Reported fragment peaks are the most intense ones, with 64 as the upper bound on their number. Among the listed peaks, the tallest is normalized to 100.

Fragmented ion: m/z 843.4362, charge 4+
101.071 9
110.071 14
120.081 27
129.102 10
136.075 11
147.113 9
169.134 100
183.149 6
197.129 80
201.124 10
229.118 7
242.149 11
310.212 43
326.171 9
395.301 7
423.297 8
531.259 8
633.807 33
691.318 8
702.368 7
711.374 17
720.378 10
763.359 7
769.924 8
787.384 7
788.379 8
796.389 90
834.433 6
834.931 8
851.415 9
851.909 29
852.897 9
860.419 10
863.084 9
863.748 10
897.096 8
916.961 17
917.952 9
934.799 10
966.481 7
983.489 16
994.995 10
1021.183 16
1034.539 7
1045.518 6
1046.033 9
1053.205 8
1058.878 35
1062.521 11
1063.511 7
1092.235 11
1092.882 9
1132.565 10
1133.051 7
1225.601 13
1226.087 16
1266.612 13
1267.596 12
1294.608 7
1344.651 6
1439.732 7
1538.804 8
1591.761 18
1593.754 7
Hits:
* PVLLFLTHGESSTGVLQPLDGFGELC[Carbamidomethyl]HRYK [0.99]
Modifications: carbamidomethylation on C26
Elemental formula: C153H236N40O44S
Monoisotopic mass: 3369.7180 Da
Cleavages seen: 19 of 29
Species: Homo sapiens
Precursor neutral mass: 3369.716 Da
Marked peaks:
* 101.071 = Imm-Q
* 110.071 = Imm-H
* 120.081 = Imm-F
* 129.102 = y1-H2O
* 136.075 = Imm-Y
* 147.113 = y1
* 169.134 = a2
* 197.129 = b2
* 201.124 = int. LD-CO
* 229.118 = int. LD
* 242.149 = int. LQ
* 310.212 = b3
* 326.171 = int. PLD
* 395.301 = a4
* 423.297 = b4
* 531.259 = y13(3+)
* 633.807 = y10(2+)
* 691.318 = y11(2+)
* 711.374 = b14-H2O(2+)
* 720.378 = b14(2+)
* 763.359 = y5
* 769.924 = b15(2+)
* 787.384 = y13-H2O(2+)
* 796.389 = y13(2+)
* 851.415 = y14-H2O(2+)
* 851.909 = y14-NH3(2+)
* 860.419 = y14(2+)
* 863.084 = y23(3+)
* 916.961 = y15(2+)
* 966.481 = y16(2+)
* 983.489 = y26(3+)
* 994.995 = y17(2+)
* 1021.183 = b28(3+)
* 1045.518 = y18(2+)
* 1058.878 = y28(3+)
* 1062.521 = y8
* 1132.565 = y20(2+)
* 1225.601 = y22(2+)
* 1266.612 = y10
* 1344.651 = y24(2+)
* 1439.732 = b14
* 1538.804 = b15
* 1591.761 = y13

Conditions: The biological material was derived from Homo sapiens. Experimental condition: method: Q Exactive, LC-MS/MS. The digest was prepared with trypsin. Fragmentation by HCD.